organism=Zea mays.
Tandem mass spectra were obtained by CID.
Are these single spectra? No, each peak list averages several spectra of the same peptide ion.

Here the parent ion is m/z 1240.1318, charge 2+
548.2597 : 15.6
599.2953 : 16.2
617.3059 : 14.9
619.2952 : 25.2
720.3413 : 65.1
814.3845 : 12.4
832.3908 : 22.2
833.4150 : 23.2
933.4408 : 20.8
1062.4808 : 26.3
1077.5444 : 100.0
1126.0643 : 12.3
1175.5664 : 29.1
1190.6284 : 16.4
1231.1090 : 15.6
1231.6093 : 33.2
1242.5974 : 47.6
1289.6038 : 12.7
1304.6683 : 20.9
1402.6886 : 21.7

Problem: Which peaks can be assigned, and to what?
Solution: y6 (548.2597), y7 (619.2952), y8 (720.3413), y11 (1077.5444), y12 (1190.6284), y13 (1304.6683), y22^2+ (1126.0643), b6 (617.3059), b8 (832.3908), b9 (933.4408), b10 (1062.4808), b11 (1175.5664), b12 (1289.6038), b13 (1402.6886), b6-18 (599.2953), b8-18 (814.3845), parent-18^2+ (1231.1090), parent-17^2+ (1231.6093)

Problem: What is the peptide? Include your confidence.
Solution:
1. VELSSTSQTEINLPFITADASGAK: 99%

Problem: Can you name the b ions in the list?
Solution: b6, b8, b9, b10, b11, b12 and b13.